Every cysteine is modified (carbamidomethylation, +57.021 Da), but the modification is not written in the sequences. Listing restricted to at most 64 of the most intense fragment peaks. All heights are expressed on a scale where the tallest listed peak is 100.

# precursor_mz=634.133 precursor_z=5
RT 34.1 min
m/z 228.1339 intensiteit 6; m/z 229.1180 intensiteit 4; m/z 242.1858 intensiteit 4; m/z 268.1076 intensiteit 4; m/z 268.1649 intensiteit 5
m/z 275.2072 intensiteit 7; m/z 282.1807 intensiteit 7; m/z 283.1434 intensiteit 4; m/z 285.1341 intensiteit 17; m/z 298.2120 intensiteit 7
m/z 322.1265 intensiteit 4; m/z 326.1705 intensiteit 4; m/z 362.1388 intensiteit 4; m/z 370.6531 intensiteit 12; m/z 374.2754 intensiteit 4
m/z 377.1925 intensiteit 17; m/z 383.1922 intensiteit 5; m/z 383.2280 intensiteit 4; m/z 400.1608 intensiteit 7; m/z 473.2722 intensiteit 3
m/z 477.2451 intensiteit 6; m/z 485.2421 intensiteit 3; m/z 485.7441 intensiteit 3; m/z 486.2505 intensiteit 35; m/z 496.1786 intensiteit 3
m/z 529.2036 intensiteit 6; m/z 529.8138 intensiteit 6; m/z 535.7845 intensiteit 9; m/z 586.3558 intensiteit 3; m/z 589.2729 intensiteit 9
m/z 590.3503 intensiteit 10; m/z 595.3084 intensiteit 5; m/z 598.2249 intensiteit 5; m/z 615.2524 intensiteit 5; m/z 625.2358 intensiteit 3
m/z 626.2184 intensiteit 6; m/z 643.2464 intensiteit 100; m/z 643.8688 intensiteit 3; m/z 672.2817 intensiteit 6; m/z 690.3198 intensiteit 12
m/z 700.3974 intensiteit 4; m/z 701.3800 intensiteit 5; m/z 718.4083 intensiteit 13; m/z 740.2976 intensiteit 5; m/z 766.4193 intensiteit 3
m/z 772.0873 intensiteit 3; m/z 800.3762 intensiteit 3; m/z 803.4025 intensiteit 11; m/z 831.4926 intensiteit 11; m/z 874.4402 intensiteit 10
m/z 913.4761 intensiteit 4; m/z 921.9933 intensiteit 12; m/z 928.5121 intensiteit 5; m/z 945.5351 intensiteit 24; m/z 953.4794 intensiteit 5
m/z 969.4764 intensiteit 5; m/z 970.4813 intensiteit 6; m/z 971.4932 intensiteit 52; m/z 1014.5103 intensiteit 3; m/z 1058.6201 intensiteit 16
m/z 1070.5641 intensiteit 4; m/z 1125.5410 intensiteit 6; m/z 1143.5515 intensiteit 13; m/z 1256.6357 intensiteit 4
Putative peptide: FHDENPLETLKPVADSSDILNIQSEVKK [near certain, 99%]
Elemental formula: C139H224N36O48
Theoretical neutral mass: 3165.6194 Da
Matched intensity: 55%
Cleavages seen: 16 of 27
Source protein: ATPase associated with various cellular activities AAA_3 (Cthe_1054, A3DEA7)
Taxon: Acetivibrio thermocellus
Precursor neutral mass: 3165.629 Da
Residues the ladder does not order: F1-H2, E8-K11, P12-S17, S24-E25
Fragment ions:
228.13,LN internal
229.12,DI internal
242.19,LK internal
268.16,PVA internal
275.21,y2
285.13,b2
322.13,b5 2+
362.14,b6-NH3 2+
370.65,b6 2+
374.28,y3
383.19,PVAD internal
400.16,b3
473.27,y8 2+
496.18,HDEN internal
529.20,b4
529.81,y9 2+
586.36,y10 2+
590.35,y5
615.25,a5
625.24,b5-H2O
626.22,b5-NH3
643.25,b5
643.87,y11 2+
700.40,y6-H2O
701.38,y6-NH3
718.41,y6
740.30,b6
772.09,y21 3+
831.49,y7
913.48,y17-NH3 2+
921.99,y17 2+
928.51,y8-NH3
945.54,y8
1058.62,y9

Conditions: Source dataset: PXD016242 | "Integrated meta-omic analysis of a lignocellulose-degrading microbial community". The sample: organism: SEM1b microbial consortium (Ruminiclostridium thermocellum, Coprothermobacter proteolyticus, Methanothermobacter thermautotrophicus and others); material: cells from culture; medium: spruce cellulose medium; time: 13 h. The proteins were cleaved with trypsin. Note that the data were acquired on Q Exactive with HCD fragmentation.